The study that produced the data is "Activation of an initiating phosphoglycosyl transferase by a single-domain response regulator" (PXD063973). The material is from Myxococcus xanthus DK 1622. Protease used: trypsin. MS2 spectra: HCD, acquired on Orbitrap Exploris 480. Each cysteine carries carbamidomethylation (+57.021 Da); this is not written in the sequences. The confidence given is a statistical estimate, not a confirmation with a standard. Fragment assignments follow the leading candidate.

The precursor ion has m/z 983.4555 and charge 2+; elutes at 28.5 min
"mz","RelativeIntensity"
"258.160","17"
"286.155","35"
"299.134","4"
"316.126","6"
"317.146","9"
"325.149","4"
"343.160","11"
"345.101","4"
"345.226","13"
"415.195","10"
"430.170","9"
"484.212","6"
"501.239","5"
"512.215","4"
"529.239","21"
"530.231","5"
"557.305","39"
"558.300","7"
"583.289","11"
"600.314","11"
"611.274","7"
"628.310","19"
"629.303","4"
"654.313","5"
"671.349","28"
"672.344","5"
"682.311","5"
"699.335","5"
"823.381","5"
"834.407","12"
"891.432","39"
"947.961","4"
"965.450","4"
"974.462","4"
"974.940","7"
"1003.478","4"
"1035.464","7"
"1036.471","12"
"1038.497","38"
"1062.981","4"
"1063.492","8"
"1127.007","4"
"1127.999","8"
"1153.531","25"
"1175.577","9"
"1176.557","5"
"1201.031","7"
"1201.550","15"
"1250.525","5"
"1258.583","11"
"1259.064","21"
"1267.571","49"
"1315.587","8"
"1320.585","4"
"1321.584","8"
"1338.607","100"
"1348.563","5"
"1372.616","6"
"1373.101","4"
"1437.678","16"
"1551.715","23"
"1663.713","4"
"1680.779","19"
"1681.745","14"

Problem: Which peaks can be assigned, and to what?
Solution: 345.23 -> y3, 557.31 -> y5, 671.35 -> y6, 834.41 -> y7, 891.43 -> y8, 1038.50 -> y9, 1153.53 -> y10, 1267.57 -> y11, 1338.61 -> y12, 1437.68 -> y13, 1551.72 -> y14, 1680.78 -> y15, 286.16 -> b2, 415.20 -> b3, 529.24 -> b4, 628.31 -> b5, 654.31 -> y6-NH3, 1320.59 -> y12-H2O, 1321.58 -> y12-NH3, 1663.71 -> y15-NH3, 512.22 -> b4-NH3, 611.27 -> b5-NH3, 682.31 -> b6-NH3, 258.16 -> a2, 600.31 -> a5, 974.46 -> p-H2O++, 974.94 -> p-NH3++, 325.15 -> internal ENV-H2O, 343.16 -> internal ENV, 430.17 -> internal WEN

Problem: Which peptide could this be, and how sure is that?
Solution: VWENVANDFGYNPDVAR (high)

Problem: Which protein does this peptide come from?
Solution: Dipeptidyl-peptidase (MXAN_2498, Q1D9F6), residues 670 to 686.

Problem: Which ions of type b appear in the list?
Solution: b2, b3, b4 and b5.